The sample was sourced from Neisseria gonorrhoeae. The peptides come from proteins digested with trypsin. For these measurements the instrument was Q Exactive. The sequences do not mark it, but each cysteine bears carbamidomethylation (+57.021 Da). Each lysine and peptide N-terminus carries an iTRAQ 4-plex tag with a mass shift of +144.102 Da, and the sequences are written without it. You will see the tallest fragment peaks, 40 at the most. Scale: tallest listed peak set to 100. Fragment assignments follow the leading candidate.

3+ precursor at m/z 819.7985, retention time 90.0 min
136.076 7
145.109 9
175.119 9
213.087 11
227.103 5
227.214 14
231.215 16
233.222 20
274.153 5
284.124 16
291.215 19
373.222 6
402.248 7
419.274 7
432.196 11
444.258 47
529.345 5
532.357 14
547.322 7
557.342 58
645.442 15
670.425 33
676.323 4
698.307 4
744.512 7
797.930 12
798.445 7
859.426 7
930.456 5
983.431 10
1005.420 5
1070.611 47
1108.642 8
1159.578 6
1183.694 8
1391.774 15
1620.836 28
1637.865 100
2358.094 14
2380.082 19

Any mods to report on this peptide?
No modifications to list.

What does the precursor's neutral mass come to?
2456.374 Da, from (m/z − 1.00728) × 3.

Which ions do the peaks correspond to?
291.215 y1
419.274 y2
532.357 y3
645.442 y4
744.512 y5
1108.642 y9
1391.774 y12
274.153 b1
373.222 b2
444.258 b3
557.342 b4
670.425 b5
402.248 y2-NH3
529.345 a4
284.124 int PEG
136.076 imm Y
145.109 intact tag

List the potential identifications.
EVAIIPEGLPDAGGSYVLLQK
Probability correct: 0.99
Runners-up: none

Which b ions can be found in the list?
b1, b2, b3, b4 and b5.

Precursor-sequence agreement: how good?
theoretical_mz=819.7996; error=-1.4 ppm.